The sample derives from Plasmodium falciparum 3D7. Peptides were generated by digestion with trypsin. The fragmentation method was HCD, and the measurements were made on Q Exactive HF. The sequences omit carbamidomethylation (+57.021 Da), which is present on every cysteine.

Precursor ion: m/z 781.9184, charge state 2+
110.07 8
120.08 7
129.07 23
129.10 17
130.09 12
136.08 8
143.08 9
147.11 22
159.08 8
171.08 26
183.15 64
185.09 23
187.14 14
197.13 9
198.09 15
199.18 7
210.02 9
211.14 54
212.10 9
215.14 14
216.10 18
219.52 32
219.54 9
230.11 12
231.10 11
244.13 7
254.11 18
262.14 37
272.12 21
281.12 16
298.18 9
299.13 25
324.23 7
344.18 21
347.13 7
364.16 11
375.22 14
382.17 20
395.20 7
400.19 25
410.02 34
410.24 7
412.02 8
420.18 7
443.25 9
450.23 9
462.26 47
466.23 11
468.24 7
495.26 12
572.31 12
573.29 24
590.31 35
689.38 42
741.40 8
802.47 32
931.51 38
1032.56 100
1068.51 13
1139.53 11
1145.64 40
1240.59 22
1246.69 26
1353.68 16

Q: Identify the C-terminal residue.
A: K, lysine.

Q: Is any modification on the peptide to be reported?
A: No, none.

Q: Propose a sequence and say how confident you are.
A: GASTTLTELVQSIDK
Confidence: secure

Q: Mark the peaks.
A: 147.11 is y1, 262.14 is y2, 375.22 is y3, 462.26 is y4, 590.31 is y5, 689.38 is y6, 802.47 is y7, 931.51 is y8, 1032.56 is y9, 1145.64 is y10, 1246.69 is y11, 129.07 is b2, 216.10 is b3, 129.10 is y1-18, 130.09 is y1-17, 244.13 is y2-18, 572.31 is y5-18, 573.29 is y5-17, 198.09 is b3-18, 299.13 is b4-18, 159.08 is int AS, 187.14 is int TL-28, 197.13 is int TL-18, 215.14 is int TL, 231.10 is int TE, 344.18 is int LTE, 443.25 is int TELV

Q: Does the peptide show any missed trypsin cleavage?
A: None were missed.

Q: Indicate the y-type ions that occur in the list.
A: y1, y2, y3, y4, y5, y6, y7, y8, y9, y10 and y11.

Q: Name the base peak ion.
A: m/z: 1032.56 | Ion: y9 | Description: the last 9 residues (TELVQSIDK), charge 1+

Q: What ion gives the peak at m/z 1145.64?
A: m/z 1145.64 represents y10, namely the last 10 residues (LTELVQSIDK), charge 1+.